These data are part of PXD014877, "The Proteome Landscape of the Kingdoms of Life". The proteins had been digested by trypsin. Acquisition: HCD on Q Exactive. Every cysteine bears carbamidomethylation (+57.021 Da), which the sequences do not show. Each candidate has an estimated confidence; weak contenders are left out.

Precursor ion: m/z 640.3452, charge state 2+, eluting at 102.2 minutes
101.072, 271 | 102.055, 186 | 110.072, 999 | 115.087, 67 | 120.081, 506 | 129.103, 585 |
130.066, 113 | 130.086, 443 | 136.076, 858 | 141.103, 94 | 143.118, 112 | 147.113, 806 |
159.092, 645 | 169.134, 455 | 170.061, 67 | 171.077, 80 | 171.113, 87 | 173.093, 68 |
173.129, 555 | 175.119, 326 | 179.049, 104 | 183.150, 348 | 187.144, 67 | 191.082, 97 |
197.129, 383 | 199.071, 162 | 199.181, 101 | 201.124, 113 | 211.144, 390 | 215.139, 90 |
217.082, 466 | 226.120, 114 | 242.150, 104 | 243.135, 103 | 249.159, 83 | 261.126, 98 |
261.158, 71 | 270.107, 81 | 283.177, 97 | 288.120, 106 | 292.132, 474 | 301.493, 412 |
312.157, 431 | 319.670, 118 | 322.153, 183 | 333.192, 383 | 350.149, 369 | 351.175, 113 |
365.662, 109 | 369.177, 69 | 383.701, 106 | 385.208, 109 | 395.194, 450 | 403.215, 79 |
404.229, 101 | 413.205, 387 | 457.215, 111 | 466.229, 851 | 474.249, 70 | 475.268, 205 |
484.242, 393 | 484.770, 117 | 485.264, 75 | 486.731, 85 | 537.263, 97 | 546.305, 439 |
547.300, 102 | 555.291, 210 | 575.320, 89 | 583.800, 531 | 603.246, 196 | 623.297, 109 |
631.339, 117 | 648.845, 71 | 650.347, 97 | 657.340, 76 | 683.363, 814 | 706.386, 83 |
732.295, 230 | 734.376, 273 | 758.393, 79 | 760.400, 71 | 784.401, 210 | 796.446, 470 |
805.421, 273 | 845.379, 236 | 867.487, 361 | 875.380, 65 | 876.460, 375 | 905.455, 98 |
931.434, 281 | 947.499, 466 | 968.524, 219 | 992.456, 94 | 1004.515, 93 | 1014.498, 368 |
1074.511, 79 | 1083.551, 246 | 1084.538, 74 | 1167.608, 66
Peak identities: y1+ (147.11); y2+ (333.19); y3+ (404.23); y4+ (475.27); y5+ (546.31); y6+ (683.36); y7+ (796.45); y10++ (555.29); y11++ (583.80); b2+ (171.11); b5+ (484.24); b8+ (805.42); b8++ (403.22); b9+ (876.46); b10+ (947.50); b10++ (474.25); y1-H2O+ (129.10); y1-NH3+ (130.09); b4-H2O+ (369.18); b5-H2O+ (466.23); a2+ (143.12); p-H2O++ (631.34); imm(H) (110.07); imm(W) (159.09)
Sequence: LGDTPLHAAAWK - 99%
Molecular formula: C59H90N16O16
Theoretical neutral mass: 1278.6721 Da
Explained intensity: 40%
Protein: Osteoclast-stimulating factor 1 (ostf1, Q6TGW5)
Residues: 139-150
Neutral mass: 1278.676 Da
Residues whose order the peaks leave open: D3-P5